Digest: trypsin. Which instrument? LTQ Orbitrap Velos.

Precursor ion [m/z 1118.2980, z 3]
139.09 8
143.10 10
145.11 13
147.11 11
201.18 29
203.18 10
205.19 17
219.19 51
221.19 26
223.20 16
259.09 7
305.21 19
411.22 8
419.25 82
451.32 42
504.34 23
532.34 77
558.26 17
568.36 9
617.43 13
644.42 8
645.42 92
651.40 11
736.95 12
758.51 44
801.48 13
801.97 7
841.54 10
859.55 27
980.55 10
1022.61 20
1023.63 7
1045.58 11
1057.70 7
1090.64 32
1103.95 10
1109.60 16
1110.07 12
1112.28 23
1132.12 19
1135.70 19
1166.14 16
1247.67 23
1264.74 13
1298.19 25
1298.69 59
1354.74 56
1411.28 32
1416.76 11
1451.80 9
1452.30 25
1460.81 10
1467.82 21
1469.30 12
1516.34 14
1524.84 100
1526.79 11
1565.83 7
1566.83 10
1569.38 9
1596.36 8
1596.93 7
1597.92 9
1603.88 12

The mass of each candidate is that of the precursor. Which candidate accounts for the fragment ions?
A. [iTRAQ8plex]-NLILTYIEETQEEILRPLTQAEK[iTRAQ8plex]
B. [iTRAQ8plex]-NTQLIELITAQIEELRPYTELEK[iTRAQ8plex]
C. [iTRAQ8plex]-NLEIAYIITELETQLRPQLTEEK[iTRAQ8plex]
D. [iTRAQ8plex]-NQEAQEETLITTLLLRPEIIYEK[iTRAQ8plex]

A, that is, [iTRAQ8plex]-NLILTYIEETQEEILRPLTQAEK[iTRAQ8plex]. Matched b and y ions per candidate: 23 for A, 4 for B, 6 for C and 4 for D.

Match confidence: 99%
Annotation: internal EE (259.09); b1+ (419.25); y1+ (451.32); a2+ (504.34); b2+ (532.34); a3+ (617.43); b3+ (645.42); y3+ (651.40); y10++ (736.95); b4+ (758.51); y11++ (801.48); b5-H2O+ (841.54); b5+ (859.55); y14++ (980.55); b6+ (1022.61); y7+ (1090.64); y16++ (1109.60); parent-H2O+++ (1112.28); b16++ (1132.12); b7+ (1135.70); y17++ (1166.14); y18++ (1247.67); b8+ (1264.74); y19++ (1298.19); y19++ isotope (1298.69); y20++ (1354.74); y21++ (1411.28); b22++ (1451.80); b22++ isotope (1452.30); y22++ (1467.82)